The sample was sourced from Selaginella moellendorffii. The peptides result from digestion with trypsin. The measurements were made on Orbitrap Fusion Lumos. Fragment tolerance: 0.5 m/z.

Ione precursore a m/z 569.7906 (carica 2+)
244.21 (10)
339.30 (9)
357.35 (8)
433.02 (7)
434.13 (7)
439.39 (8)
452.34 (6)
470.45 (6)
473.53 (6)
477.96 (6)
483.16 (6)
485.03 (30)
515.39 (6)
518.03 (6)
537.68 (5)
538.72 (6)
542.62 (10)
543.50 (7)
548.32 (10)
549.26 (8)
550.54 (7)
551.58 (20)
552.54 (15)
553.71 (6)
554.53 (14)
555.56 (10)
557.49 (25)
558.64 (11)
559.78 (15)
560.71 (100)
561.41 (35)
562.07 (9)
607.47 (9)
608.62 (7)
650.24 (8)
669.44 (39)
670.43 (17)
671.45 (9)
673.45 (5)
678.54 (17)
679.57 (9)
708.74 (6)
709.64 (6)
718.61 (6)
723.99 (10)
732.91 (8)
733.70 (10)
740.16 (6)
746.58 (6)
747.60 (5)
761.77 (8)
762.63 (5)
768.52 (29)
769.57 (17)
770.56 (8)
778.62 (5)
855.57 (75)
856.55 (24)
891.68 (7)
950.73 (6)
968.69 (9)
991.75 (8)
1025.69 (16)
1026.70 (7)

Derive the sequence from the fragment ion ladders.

The precursor is at m/z 569.7906, its charge is 2+, and its neutral mass is 1137.567 Da.

Here is the y series, read from the C-terminus and starting from water plus a proton (19.018):
y? 439.39: +420.37 = an unassigned stretch
y? 554.53: +115.14 = D
y? 669.44: +114.91 = D
y? 768.52: +99.08 = V
y? 855.57: +87.05 = S
y? 968.69: +113.12 = L/I
y? 1025.69: +57.00 = G
Remaining mass between the last y ion and MH+: 112.88 = L/I

These steps get as far as LGLSVDD[gap 420.37], leaving the gaps open. Read L as L or I.

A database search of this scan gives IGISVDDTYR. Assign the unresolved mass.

Gap 420.37 -> TYR (420.212)
Total: 1137.567 Da calculated, 1137.567 Da from the precursor.

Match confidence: very high, 99%
Peak annotations: y(3) 439.39, b(5) 470.45, y(8)²⁺ 485.03, y(4) 554.53, a(6) 557.49, precursor-H2O²⁺ 560.71, y(5) 669.44, y(5)+i 670.43, y(6) 768.52, y(6)+i 769.57, y(7) 855.57, y(7)+i 856.55, y(8) 968.69, y(9) 1025.69, y(9)+i 1026.70